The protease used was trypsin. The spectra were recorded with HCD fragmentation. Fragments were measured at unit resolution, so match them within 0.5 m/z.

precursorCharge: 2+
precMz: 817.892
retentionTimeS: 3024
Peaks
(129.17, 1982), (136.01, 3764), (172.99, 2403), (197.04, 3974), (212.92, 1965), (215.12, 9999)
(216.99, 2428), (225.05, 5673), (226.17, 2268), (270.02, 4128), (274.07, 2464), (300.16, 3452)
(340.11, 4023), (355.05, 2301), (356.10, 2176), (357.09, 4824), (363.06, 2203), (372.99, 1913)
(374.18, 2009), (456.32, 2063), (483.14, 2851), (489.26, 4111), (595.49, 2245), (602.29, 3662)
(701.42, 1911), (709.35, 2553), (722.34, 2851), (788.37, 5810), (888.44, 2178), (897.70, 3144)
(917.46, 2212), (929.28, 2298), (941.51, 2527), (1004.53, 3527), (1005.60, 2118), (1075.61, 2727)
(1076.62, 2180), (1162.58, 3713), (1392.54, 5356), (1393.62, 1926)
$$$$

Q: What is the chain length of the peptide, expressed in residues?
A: Length: 15 residues.

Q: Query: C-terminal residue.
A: Lysine (K).

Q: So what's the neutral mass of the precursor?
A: A neutral mass of 1633.769 Da follows from (m/z − 1.00728) × 2.

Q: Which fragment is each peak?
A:
y3	374.18
y4	489.26
y5	602.29
y6	701.42
y7	788.37
y8	917.46
y9	1004.53
y10	1075.61
y11	1162.58
y13	1392.54
y1-H2O	129.17
b2-H2O	225.05
b3-H2O	340.11
a2	215.12
y9 iso1	1005.60
y10 iso1	1076.62
y13 iso1	1393.62

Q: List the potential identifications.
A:
  EIDDSASESVLDQVK, probability 0.99

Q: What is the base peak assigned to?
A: Identity of m/z 215.12: a2 - the first 2 residues (EI), charge 1+, minus CO.

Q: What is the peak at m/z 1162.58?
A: Assignment for m/z 1162.58: y11, i.e. the last 11 residues (SASESVLDQVK), charge 1+.

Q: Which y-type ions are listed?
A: y3, y4, y5, y6, y7, y8, y9, y10, y11 and y13.